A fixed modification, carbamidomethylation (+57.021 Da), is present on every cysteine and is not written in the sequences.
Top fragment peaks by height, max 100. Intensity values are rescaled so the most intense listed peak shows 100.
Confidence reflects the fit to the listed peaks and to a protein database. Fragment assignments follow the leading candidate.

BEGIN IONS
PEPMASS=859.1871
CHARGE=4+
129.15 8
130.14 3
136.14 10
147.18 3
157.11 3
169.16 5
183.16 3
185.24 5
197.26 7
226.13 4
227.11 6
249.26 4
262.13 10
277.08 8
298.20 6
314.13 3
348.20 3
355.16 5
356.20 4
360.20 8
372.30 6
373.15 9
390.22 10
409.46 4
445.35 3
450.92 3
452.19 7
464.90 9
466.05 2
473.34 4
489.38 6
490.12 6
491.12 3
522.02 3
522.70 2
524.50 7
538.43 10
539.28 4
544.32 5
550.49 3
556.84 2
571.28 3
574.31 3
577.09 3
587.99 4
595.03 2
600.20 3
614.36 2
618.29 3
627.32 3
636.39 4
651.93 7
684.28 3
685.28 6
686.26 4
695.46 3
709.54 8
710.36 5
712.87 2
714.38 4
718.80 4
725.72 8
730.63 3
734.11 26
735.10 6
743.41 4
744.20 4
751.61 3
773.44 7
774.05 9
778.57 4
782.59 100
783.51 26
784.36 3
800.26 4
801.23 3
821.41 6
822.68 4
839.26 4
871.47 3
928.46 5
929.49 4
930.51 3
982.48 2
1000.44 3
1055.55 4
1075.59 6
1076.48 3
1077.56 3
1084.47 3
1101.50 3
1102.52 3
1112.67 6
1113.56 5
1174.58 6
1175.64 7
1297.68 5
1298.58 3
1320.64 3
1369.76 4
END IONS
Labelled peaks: 129.15 [y1-18]; 136.14 [Y immonium]; 147.18 [y1]; 262.13 [y2]; 373.15 [y3-17]; 390.22 [y3]; 489.38 [y4]; 614.36 [b6]; 636.39 [y5]; 734.11 [y14^2]; 743.41 [b7]; 782.59 [y15^2]; 800.26 [b8]; 821.41 [y7]; 871.47 [b9]; 1000.44 [b10]; 1055.55 [y9]; 1101.50 [b11]; 1112.67 [y10]; 1297.68 [b13]; 1298.58 [b13 13C]; 1369.76 [y13]
Hits:
1. ATKSPEEGAETPVYLALLPPGAEGPHGQFVQDK [almost certain]
Modifications: none; Chemical formula: C154H237N39O50; Precursor mass error: -0.2 ppm; Cleavages seen: 18 of 32; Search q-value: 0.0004

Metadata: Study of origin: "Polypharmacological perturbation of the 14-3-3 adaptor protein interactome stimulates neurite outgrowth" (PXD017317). Taxon: Rattus norvegicus. The sample: material: cortical neuron lysate; time: 7 days in vitro; extract: GST-14-3-3 epsilon pull-down. Digestion was done with trypsin. The mass spectrometer used for acquisition was Orbitrap Fusion. Fragment tolerance: 0.5 m/z.